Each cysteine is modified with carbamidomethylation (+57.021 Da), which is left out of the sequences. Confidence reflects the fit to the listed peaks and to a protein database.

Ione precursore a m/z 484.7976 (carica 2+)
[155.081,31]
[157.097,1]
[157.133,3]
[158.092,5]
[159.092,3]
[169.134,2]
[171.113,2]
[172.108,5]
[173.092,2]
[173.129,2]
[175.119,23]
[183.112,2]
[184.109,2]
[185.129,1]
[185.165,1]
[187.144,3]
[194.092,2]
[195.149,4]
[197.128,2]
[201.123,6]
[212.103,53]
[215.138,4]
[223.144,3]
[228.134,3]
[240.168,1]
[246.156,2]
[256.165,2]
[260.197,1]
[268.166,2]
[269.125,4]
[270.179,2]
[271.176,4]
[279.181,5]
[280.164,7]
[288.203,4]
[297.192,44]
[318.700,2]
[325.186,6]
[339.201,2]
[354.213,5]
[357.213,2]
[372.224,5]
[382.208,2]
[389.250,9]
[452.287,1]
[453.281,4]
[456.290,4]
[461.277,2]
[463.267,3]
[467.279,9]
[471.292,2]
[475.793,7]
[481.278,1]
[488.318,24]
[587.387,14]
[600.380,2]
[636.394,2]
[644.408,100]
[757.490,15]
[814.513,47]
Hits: {"GPGLGVVTLR": "near certain"}
Modifications: none
Monoisotopic mass: 967.5815 Da
Precursor mass error: -0.8 ppm
Matched intensity: 88%
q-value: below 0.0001
Protein match: Uncharacterized protein (SPO2724, Q5LPX2)
Protein positions: 555-564
Observed mass: 967.581 Da
Annotation:
644.408,y6
212.103,b3
814.513,y8
297.192,a4
155.081,b2
488.318,y4
175.119,y1
757.490,y7
587.387,y5
389.250,y3
475.793,precursor-H2O^2
325.186,b4
201.123,internal-VT
354.213,a5
372.224,y3-NH3
158.092,y1-NH3
215.138,internal-TL
456.290,y9^2
453.281,a6
288.203,y2
271.176,y2-NH3
187.144,internal-TL-CO
463.267,b6-H2O
228.134,internal-GLG
268.166,internal-PGL
382.208,b5
256.165,internal-GVV
471.292,y4-NH3
357.213,internal-GVVT
173.129,internal-VT-CO
270.179,internal-LGV
171.113,internal-GL
183.112,internal-VT-H2O
197.128,internal-TL-H2O
194.092,b3-H2O
184.109,a3
157.097,internal-GV
481.278,b6

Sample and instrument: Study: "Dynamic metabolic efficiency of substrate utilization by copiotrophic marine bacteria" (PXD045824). Species in the dataset: Alteromonas macleodii and Ruegeria pomeroyi DSS-3. Experimental condition: strain: DSS-3; material: cells; medium: acetate. Proteins were digested with trypsin. Mass spectrometer: Orbitrap Fusion.